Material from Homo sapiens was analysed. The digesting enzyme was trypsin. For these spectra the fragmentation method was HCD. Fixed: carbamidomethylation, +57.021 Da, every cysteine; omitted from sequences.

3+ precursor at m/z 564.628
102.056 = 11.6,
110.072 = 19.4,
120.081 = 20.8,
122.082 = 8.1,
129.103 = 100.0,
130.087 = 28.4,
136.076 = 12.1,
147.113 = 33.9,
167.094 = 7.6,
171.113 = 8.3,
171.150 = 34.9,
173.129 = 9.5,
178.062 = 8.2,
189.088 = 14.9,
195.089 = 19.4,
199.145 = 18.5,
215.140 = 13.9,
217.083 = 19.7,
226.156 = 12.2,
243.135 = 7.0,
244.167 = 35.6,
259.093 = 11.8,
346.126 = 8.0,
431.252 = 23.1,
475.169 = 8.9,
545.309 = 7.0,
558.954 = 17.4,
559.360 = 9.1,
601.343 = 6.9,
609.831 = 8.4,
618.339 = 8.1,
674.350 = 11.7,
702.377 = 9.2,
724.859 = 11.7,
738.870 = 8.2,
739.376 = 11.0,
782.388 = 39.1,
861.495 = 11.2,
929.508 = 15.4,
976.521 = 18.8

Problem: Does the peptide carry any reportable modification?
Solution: Negative.

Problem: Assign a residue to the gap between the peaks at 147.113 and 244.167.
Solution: The residue matching the gap of 97.054 is proline (P), residue mass 97.053.

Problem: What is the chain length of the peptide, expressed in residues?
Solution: Residue count: 14.

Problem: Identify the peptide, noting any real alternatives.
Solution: KSEEEIDFLRSNPK [high, 99%]

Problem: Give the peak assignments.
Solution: 129.103 (y1-H2O+) | 782.388 (y13++) | 244.167 (y2+) | 147.113 (y1+) | 130.087 (y1-NH3+) | 431.252 (y7++) | 120.081 (immonium F) | 217.083 (internal SE) | 976.521 (y8+) | 558.954 (parent-NH3+++) | 189.088 (internal SE-CO) | 215.140 (internal EI-CO) | 226.156 (y2-H2O+) | 259.093 (internal EE) | 724.859 (b12++) | 674.350 (y11++) | 102.056 (immonium E) | 861.495 (y7+) | 739.376 (y12++ M+1) | 475.169 (internal SEEE) | 609.831 (y10++) | 738.870 (y12++) | 346.126 (internal SEE) | 545.309 (y9++) | 243.135 (internal EI) | 601.343 (y5+)

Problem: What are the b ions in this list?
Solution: b12.